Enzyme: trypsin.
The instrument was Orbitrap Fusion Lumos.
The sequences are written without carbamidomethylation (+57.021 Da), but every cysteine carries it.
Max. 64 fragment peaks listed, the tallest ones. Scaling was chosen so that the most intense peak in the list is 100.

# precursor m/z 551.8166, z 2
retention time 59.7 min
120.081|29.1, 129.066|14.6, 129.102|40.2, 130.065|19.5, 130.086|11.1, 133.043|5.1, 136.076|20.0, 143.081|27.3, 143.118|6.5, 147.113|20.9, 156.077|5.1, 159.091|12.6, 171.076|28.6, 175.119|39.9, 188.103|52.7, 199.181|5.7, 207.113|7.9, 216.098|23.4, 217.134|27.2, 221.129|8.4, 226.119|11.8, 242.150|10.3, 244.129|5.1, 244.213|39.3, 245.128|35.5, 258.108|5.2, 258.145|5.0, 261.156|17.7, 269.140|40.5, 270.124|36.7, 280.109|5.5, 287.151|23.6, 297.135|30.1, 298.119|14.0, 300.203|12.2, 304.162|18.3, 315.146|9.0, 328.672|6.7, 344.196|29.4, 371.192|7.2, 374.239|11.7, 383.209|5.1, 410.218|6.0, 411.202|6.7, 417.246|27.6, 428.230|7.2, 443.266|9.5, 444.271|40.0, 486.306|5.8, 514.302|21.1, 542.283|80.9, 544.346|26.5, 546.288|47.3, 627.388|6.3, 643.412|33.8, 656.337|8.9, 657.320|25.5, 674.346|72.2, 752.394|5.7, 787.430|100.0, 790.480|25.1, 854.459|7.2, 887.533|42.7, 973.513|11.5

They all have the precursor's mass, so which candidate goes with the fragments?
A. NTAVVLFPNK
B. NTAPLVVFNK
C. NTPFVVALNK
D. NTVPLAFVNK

The peptide is NTPFVVALNK (C). Matched b and y ions per candidate: 5 for A, 5 for B, 9 for C and 5 for D.

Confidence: firm, 99%
Peak identities: 120.08 is immonium F | 129.10 is y1-18 | 130.09 is y1-17 | 147.11 is y1 | 188.10 is a2 | 216.10 is b2 | 244.13 is y2-17 | 261.16 is y2 | 344.20 is internal-PFV | 374.24 is y3 | 443.27 is internal-PFVV | 444.27 is y8(2+) | 514.30 is internal-PFVVA | 544.35 is y5 | 627.39 is internal-PFVVAL | 643.41 is y6 | 790.48 is y7 | 887.53 is y8
Probably co-isolated: QWLQEIER/2 at m/z 551.29, with 175.12 is y1 | 304.16 is y2 | 315.15 is b2 | 417.25 is y3 | 428.23 is b3 | 546.29 is y4 | 674.35 is y5 | 787.43 is y6 | 973.51 is y7